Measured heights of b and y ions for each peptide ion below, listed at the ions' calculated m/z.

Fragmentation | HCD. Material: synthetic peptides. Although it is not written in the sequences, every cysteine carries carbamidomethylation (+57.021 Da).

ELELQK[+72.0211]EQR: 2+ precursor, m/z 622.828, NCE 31
> 175.119 [100.0] y1
> 243.134 [30.1] b2
> 303.178 [19.7] y2
> 372.177 [13.5] b3
> 380.701 [3.7] y5^2
> 432.220 [36.7] y3
> 437.243 [13.9] y6^2
> 471.743 [5.1] b7^2
> 485.261 [8.7] b4
> 558.306 [34.7] y8^2
> 613.319 [14.9] b5
> 632.336 [35.3] y4
> 760.395 [49.6] y5
> 813.435 [0.6] b6
> 873.479 [34.2] y6
> 942.478 [2.6] b7
> 1002.521 [37.7] y7
> 1115.605 [3.6] y8

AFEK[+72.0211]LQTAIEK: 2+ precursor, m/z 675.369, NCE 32
> 147.113 [50.8] y1
> 219.113 [84.3] b2
> 276.155 [29.3] y2
> 345.195 [1.9] y6^2
> 348.155 [18.2] b3
> 389.239 [25.9] y3
> 445.735 [5.5] b7^2
> 460.277 [28.1] y4
> 501.795 [8.4] y8^2
> 548.271 [25.2] b4
> 561.324 [52.7] y5
> 566.316 [6.5] y9^2
> 639.851 [8.1] y10^2
> 661.356 [7.7] b5
> 689.383 [63.2] y6
> 789.414 [1.9] b6
> 802.467 [100.0] y7
> 1002.583 [42.3] y8
> 1074.583 [4.1] b9
> 1131.626 [42.4] y9

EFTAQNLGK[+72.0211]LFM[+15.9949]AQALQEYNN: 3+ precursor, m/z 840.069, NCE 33
> 133.061 [94.6] y1
> 247.104 [100.0] y2
> 277.118 [20.2] b2
> 378.166 [20.8] b3
> 410.167 [22.9] y3
> 449.203 [7.0] b4
> 531.267 [17.7] b9^2
> 539.210 [8.0] y4
> 577.262 [13.9] b5
> 587.809 [8.7] b10^2
> 667.268 [10.3] y5
> 691.305 [18.0] b6
> 804.389 [34.0] b7
> 861.410 [19.0] b8
> 869.927 [7.7] b15^2
> 1061.526 [39.6] b9
> 1174.610 [29.6] b10
> 1321.679 [10.9] b11

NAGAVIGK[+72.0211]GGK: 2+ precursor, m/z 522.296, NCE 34
> 147.113 [100.0] y1
> 186.087 [13.7] b2
> 204.134 [16.1] y2
> 243.109 [4.5] b3
> 261.156 [22.9] y3
> 461.272 [5.4] y4
> 518.293 [54.4] y5
> 631.377 [64.5] y6
> 730.446 [42.1] y7
> 801.483 [8.9] y8
> 858.504 [32.2] y9

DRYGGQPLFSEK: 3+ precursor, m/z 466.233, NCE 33
> 147.113 [30.7] y1
> 255.632 [2.6] y4^2
> 272.135 [20.3] b2
> 275.124 [1.9] b5^2
> 276.155 [16.2] y2
> 339.154 [2.4] b6^2
> 360.700 [38.8] y6^2
> 363.187 [53.0] y3
> 387.680 [4.4] b7^2
> 435.199 [7.0] b3
> 492.220 [17.6] b4
> 510.256 [99.3] y4
> 549.242 [79.1] b5
> 563.282 [1.8] y10^2
> 623.340 [46.8] y5
> 677.300 [100.0] b6
> 720.393 [86.8] y6
> 887.437 [3.4] b8